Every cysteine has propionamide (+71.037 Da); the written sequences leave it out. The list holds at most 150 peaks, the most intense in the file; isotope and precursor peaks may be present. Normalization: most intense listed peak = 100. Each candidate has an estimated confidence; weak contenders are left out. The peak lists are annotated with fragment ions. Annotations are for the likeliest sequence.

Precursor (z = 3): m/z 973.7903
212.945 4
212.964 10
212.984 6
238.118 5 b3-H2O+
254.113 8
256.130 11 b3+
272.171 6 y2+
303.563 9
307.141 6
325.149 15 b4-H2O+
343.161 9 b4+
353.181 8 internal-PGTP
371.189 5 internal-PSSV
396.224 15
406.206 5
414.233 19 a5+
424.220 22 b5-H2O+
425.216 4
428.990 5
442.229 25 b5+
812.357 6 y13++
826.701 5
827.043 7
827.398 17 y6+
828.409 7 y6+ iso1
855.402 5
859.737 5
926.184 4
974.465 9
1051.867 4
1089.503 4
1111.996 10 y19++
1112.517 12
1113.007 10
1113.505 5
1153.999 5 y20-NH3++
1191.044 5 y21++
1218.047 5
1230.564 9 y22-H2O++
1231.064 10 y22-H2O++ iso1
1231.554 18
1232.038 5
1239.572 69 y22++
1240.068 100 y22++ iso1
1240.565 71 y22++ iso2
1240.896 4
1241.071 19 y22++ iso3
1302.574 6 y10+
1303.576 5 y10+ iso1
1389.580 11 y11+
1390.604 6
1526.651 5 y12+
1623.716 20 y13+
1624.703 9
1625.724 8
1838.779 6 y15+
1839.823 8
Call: APSSVPGTPTSVTNPHSSSWDTYYQPR [0.90]
Calculated mass: 2918.3471 Da; Precursor mass error: +0.7 ppm; Bond coverage: 12 of 26; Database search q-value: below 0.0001; Observed mass: 2918.349 Da; Residues the ladder does not order: A1-S3, G7-T8, P9-V12, T13-N14, S18-D21, T22-Q25, P26-R27

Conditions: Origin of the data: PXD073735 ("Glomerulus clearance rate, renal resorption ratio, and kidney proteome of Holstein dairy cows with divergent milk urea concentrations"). The sample derives from Bos taurus. Conditions of this sample: strain: German Holstein; material: kidney cortex and medulla; medium: total mixed ration, 15% crude protein. Proteolysis was carried out with trypsin. Instrument | Q Exactive HF.